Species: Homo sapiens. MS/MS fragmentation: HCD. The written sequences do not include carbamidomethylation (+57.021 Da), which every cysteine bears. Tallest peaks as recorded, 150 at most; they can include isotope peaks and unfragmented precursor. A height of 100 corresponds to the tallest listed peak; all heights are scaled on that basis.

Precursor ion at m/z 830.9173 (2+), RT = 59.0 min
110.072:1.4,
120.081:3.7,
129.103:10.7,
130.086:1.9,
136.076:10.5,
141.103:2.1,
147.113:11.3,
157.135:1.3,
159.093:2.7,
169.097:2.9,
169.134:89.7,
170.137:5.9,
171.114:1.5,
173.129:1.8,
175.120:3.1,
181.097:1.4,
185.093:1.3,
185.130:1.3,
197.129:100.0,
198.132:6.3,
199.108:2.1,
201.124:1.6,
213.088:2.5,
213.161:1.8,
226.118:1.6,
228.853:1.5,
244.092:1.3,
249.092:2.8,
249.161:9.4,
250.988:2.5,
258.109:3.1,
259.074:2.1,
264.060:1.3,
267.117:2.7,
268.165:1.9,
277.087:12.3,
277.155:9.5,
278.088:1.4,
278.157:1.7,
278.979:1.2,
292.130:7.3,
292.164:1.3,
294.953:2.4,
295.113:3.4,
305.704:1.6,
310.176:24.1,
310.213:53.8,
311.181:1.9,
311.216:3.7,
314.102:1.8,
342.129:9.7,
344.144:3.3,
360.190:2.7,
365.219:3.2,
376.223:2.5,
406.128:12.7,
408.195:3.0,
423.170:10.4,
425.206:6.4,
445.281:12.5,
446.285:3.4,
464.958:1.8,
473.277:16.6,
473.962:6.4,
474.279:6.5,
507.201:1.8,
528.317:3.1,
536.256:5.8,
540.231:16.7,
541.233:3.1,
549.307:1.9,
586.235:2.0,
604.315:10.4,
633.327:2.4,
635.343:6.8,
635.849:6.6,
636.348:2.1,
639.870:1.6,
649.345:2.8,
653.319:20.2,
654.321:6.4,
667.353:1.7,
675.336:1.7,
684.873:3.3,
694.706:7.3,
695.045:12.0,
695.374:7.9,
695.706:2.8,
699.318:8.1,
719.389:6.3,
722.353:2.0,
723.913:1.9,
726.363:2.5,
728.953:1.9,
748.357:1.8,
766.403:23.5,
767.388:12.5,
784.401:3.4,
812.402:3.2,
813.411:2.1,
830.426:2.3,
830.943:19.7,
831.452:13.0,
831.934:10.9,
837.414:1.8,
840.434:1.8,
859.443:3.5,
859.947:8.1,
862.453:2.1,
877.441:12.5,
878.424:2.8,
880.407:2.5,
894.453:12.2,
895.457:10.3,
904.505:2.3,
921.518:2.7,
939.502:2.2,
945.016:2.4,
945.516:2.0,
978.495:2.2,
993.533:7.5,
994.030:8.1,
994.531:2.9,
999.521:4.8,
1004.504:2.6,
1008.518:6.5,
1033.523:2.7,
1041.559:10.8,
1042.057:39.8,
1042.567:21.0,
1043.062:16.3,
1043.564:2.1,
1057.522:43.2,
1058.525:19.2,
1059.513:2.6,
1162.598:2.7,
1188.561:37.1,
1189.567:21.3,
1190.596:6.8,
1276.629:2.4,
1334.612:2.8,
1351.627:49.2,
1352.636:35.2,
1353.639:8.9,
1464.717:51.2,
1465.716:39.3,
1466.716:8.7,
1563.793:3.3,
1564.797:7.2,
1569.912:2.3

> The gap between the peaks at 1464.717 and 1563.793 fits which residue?
The distance between the peaks is 99.076, which fits the residue mass of valine (V), 99.068.

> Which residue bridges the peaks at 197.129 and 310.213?
The gap is 113.084, which matches leucine or isoleucine (L/I), residue mass 113.084.

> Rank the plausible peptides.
{"PVLYMYQLLDDYK": 0.99}

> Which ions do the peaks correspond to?
129.103  y_1-H2O+
130.086  y_1-NH3+
136.076  Y immonium
147.113  y_1+
169.134  a_2+
170.137  a_2+ M+1
197.129  b_2+
198.132  b_2+ M+1
213.161  VL internal
249.161  LY-CO internal
267.117  YM-CO internal
277.155  LY internal
278.157  LY internal M+1
292.130  YQ internal
292.164  y_2-H2O+
295.113  YM internal
310.176  y_2+
310.213  b_3+
311.181  y_2+ M+1
311.216  b_3+ M+1
344.144  LDD internal
376.223  VLY internal
408.195  LYM internal
423.170  MYQ internal
425.206  y_3+
445.281  a_4+
446.285  a_4+ M+1
473.277  b_4+
474.279  b_4+ M+1
536.256  MYQL internal
540.231  y_4+
541.233  y_4+ M+1
586.235  YMYQ internal
604.315  b_5+
653.319  y_5+
654.321  y_5+ M+1
766.403  y_6+
767.388  b_6+
877.441  b_7-H2O+
878.424  b_7-NH3+
894.453  y_7+
895.457  y_7+ M+1
1008.518  b_8+
1057.522  y_8+
1058.525  y_8+ M+1
1188.561  y_9+
1189.567  y_9+ M+1
1351.627  y_10+
1352.636  y_10+ M+1
1353.639  y_10+ M+2
1464.717  y_11+
1465.716  y_11+ M+1
1466.716  y_11+ M+2
1563.793  y_12+

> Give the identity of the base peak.
At m/z 197.129 the ion is b_2+, which denotes the first 2 residues (PV), charge 1+.